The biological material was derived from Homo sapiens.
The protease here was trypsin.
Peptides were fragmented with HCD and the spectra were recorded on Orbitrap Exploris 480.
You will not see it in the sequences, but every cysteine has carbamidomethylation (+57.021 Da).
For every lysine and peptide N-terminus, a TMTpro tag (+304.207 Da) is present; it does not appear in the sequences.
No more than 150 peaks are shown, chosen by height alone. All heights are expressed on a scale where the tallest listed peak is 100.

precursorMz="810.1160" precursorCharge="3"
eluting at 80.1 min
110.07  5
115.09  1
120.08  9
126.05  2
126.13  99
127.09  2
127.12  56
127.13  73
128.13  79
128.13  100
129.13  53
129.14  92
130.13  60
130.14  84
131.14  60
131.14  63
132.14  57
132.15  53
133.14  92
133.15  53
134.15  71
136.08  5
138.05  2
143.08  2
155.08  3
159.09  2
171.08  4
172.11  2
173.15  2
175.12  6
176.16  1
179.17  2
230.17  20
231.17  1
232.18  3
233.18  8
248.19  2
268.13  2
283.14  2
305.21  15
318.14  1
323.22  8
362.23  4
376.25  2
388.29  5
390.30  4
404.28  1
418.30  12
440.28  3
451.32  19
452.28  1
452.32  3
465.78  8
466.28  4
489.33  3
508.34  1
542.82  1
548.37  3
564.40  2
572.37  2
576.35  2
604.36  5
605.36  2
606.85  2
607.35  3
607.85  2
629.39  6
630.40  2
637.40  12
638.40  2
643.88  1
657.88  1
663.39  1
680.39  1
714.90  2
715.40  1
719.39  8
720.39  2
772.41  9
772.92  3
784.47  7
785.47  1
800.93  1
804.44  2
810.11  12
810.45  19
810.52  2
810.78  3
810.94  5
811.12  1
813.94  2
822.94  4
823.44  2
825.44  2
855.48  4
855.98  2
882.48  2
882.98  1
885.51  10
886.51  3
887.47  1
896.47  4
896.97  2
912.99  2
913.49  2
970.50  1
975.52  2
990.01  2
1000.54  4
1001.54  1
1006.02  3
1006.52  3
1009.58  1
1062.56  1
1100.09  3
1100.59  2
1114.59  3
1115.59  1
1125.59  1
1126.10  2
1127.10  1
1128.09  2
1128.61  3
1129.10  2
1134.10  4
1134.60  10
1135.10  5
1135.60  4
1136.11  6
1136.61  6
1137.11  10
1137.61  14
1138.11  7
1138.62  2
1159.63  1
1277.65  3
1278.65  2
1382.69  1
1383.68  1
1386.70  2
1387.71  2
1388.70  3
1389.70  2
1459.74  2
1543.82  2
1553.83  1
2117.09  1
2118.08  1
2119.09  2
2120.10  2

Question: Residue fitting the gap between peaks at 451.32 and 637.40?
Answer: Observed difference: 186.08. Matching residue: tryptophan (W). Residue mass: 186.08.

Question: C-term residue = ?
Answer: Lysine, symbol K.

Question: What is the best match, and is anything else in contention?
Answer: IADDKYNDTFWK (very high)

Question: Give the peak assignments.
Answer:
120.08,imm(F)
126.13,reporter ion
127.12,reporter ion
127.13,reporter ion
128.13,reporter ion
128.13,reporter ion
129.13,reporter ion
129.14,reporter ion
130.13,reporter ion
130.14,reporter ion
131.14,reporter ion
131.14,reporter ion
132.14,reporter ion
132.15,reporter ion
133.14,reporter ion
133.15,reporter ion
134.15,reporter ion
136.08,imm(Y)
159.09,imm(W)
305.21,tag ion
390.30,a1
418.30,b1
451.32,y1
452.32,y1 13C
489.33,b2
576.35,b5++
604.36,b3
605.36,b3 13C
637.40,y2
638.40,y2 13C
657.88,b6++
714.90,b7++
715.40,b7++ 13C
719.39,b4
720.39,b4 13C
772.41,b8++
772.92,b8++ 13C
784.47,y3
785.47,y3 13C
804.44,precursor-NH3+++
810.11,precursor+++
810.45,precursor+++ 13C
810.78,precursor+++ 13C2
811.12,precursor+++ 13C3
813.94,b9-H2O++
822.94,b9++
823.44,b9++ 13C
825.44,DKYN internal
855.48,y8++
855.98,y8++ 13C
885.51,y4
886.51,y4 13C
887.47,b10-H2O++
896.47,b10++
896.97,b10++ 13C
912.99,y9++
913.49,y9++ 13C
970.50,y10++
1000.54,y5
1001.54,y5 13C
1006.02,y11++
1006.52,y11++ 13C
1114.59,y6
1115.59,y6 13C
1277.65,y7
1278.65,y7 13C
1543.82,b8

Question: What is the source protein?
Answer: Endoplasmin (HSP90B1, P14625), residues 475 to 486.

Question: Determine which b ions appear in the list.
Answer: b1, b2, b3, b4, b5, b6, b7, b8, b9 and b10.

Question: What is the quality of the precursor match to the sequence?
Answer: The expected m/z is 810.1158, making the error +0.2 ppm.